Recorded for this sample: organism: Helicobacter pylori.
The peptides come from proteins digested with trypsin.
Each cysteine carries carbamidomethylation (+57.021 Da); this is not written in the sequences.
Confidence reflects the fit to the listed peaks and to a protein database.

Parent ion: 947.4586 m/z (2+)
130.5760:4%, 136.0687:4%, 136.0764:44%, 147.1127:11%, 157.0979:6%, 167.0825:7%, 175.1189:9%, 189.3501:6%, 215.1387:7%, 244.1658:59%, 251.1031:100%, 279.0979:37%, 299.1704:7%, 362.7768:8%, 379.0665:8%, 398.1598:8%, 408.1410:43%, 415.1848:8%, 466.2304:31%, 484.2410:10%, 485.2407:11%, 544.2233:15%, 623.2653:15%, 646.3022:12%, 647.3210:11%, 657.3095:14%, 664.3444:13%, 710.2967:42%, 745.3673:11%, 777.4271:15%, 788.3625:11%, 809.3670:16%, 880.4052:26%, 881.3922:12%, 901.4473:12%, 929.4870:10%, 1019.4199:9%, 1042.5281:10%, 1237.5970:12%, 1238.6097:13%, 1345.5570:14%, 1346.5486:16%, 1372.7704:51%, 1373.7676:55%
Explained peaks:
y1 +R: 175.1189
y5: 623.2653
y6 +S: 710.2967
y7 +V: 809.3670
y8 +A: 880.4052
y11 +MLL: 1237.5970
b4: 415.1848
b5 +E: 544.2233
b6 +I: 657.3095
b7 +M: 788.3625
b8 +L: 901.4473
y6-64: 646.3022
y7-64: 745.3673
y9-64: 929.4870
y11 isotope: 1238.6097
Potential peptides:
#1 DDLAEIMLLAVSPGM[+15.9949]M[+15.9949]R (confidence 95%)
Monoisotopic mass: 1892.9046 Da; Mass error: -1.0 ppm; Matched intensity: 27%; Protein: Urease accessory protein UreH (ureH, Q09067); Observed mass: 1892.903 Da; Stretches of unproven order: D1-A4, P13-M16